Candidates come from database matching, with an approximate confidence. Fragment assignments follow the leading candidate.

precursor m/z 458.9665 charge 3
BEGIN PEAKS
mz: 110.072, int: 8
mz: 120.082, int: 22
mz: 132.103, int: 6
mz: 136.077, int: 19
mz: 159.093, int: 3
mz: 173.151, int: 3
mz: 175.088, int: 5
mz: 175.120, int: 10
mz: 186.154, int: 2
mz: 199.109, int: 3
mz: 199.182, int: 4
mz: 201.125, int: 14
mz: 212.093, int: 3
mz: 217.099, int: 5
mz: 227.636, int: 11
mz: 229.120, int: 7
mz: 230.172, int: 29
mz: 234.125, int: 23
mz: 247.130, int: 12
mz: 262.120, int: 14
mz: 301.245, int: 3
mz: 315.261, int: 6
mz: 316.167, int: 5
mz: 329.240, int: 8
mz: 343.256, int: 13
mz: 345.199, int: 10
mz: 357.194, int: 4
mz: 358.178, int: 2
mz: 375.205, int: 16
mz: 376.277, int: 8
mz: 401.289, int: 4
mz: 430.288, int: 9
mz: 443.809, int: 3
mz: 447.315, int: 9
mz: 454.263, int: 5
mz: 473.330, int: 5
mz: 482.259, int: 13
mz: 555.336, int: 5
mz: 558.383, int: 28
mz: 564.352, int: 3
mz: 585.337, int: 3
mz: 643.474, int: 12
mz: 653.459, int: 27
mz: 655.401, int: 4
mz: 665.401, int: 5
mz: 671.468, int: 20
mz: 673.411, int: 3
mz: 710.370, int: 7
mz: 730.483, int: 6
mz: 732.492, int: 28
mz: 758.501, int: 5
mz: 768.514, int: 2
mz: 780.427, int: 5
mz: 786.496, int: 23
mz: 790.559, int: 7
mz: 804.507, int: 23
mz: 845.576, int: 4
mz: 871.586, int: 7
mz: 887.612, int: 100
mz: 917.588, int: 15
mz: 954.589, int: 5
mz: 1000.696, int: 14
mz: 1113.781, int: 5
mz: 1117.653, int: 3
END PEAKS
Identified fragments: 120.082 Imm-F, 230.172 whole tag, 234.125 a2, 262.120 b2, 357.194 b3-18, 358.178 b3-17, 375.205 b3, 376.277 y1, 585.337 b5, 790.559 y3, 887.612 y4, 1000.696 y5, 1113.781 y6
Suggested sequence: NFLIPGK[+229.1629]K[+229.1629]
Certainty: 98%
Competing matches: -
Modifications: a TMT 6/10/11-plex tag on K7 and a TMT 6/10/11-plex tag on K8 | Formula: C60[13C]8H113N13[15N]2O14 | Precursor error: -1.7 ppm | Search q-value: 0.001 | From protein: Large ribosomal subunit protein bL9 (rplI, Q0K9E8) | Residues the ladder does not order: N1-F2, G6-K7

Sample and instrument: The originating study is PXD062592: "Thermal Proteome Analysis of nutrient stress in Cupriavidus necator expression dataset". Species: Cupriavidus necator H16. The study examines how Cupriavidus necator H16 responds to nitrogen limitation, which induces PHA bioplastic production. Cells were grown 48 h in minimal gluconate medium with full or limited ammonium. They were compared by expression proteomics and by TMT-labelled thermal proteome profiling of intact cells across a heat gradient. The sample: strain: H16; material: cells. enzyme=trypsin. Spectra from Q Exactive. Fragments with a clear isotope pattern were recalculated as singly charged ions.